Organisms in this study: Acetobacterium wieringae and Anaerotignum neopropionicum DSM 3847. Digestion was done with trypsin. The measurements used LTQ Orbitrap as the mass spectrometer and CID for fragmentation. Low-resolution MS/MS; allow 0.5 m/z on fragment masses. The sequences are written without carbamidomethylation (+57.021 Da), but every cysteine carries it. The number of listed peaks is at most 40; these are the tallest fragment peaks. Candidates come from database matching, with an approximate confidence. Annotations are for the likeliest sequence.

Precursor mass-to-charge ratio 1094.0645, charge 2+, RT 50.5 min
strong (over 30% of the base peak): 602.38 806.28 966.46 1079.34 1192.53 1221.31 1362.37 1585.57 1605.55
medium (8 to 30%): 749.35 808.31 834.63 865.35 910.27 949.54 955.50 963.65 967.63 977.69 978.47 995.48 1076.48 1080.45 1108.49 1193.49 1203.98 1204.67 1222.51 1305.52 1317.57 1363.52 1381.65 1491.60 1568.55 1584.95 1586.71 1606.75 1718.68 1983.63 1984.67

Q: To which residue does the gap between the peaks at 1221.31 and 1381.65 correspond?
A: The spacing comes out at 160.34. That corresponds to cysteine (C) with carbamidomethylation, residue mass 160.03.

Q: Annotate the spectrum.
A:
| m/z | ion |
|---|---|
| 602.38 | y6 |
| 749.35 | y7 +F |
| 806.28 | y8 +G |
| 966.46 | y9 +C |
| 1079.34 | y10 +I |
| 1192.53 | y11 +I |
| 1305.52 | y12 +L |
| 1362.37 | y13 +G |
| 1491.60 | y14 +E |
| 1605.55 | y15 +N |
| 1718.68 | y16 +L |
| 995.48 | b10 |
| 1108.49 | b11 +I |
| 1221.31 | b12 +I |
| 1381.65 | b13 +C |
| 1585.57 | b15 +GF |
| 1983.63 | b19 |
| 808.31 | b8-NH3 |
| 865.35 | b9-NH3 |
| 978.47 | b10-NH3 |
| 1204.67 | b12-NH3 |
| 967.63 | y9 isotope |
| 1080.45 | y10 isotope |
| 1193.49 | y11 isotope |
| 1363.52 | y13 isotope |
| 1586.71 | b15 isotope |
| 1606.75 | y15 isotope |
| 1984.67 | b19 isotope |

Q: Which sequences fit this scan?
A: AGINLLNEGLIICGFPDADGK - 99%

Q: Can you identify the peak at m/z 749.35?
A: The ion at m/z 749.35 is y7, corresponding to the last 7 residues (FPDADGK), charge 1+.